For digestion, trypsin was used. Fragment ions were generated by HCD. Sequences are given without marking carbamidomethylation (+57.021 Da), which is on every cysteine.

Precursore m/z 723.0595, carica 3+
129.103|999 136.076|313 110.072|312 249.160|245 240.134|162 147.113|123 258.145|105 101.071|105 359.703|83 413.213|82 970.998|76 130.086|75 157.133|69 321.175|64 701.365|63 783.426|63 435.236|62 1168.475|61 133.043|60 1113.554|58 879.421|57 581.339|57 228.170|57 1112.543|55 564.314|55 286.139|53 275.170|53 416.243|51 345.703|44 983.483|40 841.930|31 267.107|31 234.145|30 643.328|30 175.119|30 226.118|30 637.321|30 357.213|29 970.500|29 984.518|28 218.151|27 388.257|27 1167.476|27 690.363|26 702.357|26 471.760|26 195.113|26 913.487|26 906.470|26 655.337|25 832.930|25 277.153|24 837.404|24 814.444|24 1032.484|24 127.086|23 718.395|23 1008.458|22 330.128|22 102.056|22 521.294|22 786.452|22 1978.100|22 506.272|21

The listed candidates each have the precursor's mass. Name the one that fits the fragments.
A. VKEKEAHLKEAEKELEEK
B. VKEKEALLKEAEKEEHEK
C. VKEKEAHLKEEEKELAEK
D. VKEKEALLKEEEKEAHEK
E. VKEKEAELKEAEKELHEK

Candidate E: VKEKEAELKEAEKELHEK. b and y ion matches: 5 for A, 6 for B, 5 for C, 6 for D and 9 for E.

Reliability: 0.99
Marked peaks:
102.056	imm E
110.072	imm H
129.103	y1-18
130.086	y1-17
147.113	y1
228.170	b2
258.145	y2-18
330.128	int EAE
357.213	b3
413.213	y3
637.321	y5-18
655.337	y5
783.426	y6
832.930	y14-18^2
841.930	y14^2
970.500	y16^2
1112.543	y9
1113.554	y9+i